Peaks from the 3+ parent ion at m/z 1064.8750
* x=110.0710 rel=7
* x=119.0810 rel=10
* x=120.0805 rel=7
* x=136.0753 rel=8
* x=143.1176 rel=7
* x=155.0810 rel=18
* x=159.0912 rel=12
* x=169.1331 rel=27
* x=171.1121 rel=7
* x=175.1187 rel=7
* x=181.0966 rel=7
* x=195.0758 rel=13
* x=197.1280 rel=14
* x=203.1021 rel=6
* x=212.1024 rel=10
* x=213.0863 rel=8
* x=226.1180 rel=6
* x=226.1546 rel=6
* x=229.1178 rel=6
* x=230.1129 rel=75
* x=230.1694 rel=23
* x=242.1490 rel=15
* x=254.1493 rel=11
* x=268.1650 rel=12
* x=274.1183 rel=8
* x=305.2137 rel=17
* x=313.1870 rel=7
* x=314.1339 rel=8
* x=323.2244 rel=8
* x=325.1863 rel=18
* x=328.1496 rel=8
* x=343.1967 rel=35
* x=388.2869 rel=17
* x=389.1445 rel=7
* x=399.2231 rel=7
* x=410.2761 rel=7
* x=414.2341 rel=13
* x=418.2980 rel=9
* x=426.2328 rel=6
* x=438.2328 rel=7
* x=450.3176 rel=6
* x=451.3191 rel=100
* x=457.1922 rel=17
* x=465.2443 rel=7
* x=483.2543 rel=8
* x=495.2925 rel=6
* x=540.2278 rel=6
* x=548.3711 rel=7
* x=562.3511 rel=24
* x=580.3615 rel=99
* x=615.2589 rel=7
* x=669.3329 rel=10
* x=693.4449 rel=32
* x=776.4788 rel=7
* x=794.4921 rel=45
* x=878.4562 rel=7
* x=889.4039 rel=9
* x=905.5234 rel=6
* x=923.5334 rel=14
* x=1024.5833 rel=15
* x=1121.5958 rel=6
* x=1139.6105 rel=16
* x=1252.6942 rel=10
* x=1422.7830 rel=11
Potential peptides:
1) TQLASWSDPTEETGPVAGILDTETLEK[+304.2071] (0.99)
Formula: C133[13C]7H223N31[15N]2O51
Theoretical neutral mass: 3191.6046 Da
Mass error: -0.5 ppm
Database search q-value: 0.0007
From protein: Plectin (Plec, Q9QXS1)
Position in protein: 4409-4435
Organism: Mus musculus
Order taken from the database: T1-Q2, S5-D8, P9-I19
What each peak is:
143.1176 → internal VA-CO
155.0810 → internal GP
159.0912 → immonium W
169.1331 → internal PV-CO
171.1121 → internal VA
197.1280 → internal PV
212.1024 → b2-H2O
213.0863 → b2-NH3
229.1178 → internal LD
230.1129 → b2
242.1490 → internal QL
254.1493 → internal GPV
268.1650 → internal PVA
274.1183 → internal SW
305.2137 → whole tag
313.1870 → internal QLA
314.1339 → internal DPT
325.1863 → b3-H2O
328.1496 → internal PTE
343.1967 → b3
389.1445 → internal WSD
399.2231 → internal GILD
414.2341 → b4
451.3191 → y1
457.1922 → internal PTEE
483.2543 → b5-H2O
562.3511 → y2-H2O
580.3615 → y2
615.2589 → internal PTEETG
669.3329 → b6-H2O
693.4449 → y3
776.4788 → y4-H2O
794.4921 → y4
889.4039 → b8
905.5234 → y5-H2O
923.5334 → y5
1024.5833 → y6
1121.5958 → y7-H2O
1139.6105 → y7
1252.6942 → y8

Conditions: The analysed material came from Mus musculus. Sample details: material: chondrocytes; extract: total protein (unenriched); fraction: 02. Proteins were cut into peptides with trypsin. The instrument was Orbitrap Fusion Lumos.